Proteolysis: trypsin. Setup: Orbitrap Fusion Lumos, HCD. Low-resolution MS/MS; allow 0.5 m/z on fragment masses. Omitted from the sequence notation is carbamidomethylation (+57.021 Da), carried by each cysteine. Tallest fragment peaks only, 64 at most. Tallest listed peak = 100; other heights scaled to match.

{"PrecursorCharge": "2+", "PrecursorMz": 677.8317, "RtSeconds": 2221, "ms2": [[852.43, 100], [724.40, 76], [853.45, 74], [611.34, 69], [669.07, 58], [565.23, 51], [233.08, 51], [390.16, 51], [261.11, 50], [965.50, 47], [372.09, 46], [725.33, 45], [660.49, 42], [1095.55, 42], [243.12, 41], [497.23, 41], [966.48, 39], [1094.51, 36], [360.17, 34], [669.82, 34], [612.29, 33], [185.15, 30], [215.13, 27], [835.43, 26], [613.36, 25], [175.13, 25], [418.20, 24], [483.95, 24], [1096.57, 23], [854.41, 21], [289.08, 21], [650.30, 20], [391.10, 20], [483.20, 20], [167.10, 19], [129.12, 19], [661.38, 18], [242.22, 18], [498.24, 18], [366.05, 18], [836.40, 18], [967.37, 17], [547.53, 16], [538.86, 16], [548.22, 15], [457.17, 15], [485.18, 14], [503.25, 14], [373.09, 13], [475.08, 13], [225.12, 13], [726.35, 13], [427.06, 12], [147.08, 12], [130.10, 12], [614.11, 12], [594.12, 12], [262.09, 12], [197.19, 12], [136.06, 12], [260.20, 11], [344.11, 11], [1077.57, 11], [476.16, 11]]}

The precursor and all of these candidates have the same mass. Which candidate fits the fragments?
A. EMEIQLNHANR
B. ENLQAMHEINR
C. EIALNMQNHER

EMEIQLNHANR, choice A. Compare the matched b and y ions: 17 for A, 4 for B and 4 for C.

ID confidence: 0.99
Ions assigned:
y1+ 175.13
a2+ 233.08
b2-H2O+ 243.12
b2+ 261.11
y2+ 289.08
y3+ 360.17
b3-H2O+ 372.09
b3-H2O+ iso1 373.09
b3+ 390.16
y8++ 483.20
y4+ 497.23
y4+ iso1 498.24
b4+ 503.25
y5+ 611.34
y5+ iso1 612.29
precursor-H2O++ 669.07
precursor-NH3++ 669.82
y6+ 724.40
y6+ iso1 725.33
y7-NH3+ 835.43
y7-NH3+ iso1 836.40
y7+ 852.43
y8+ 965.50
y9-NH3+ 1077.57
y9+ 1094.51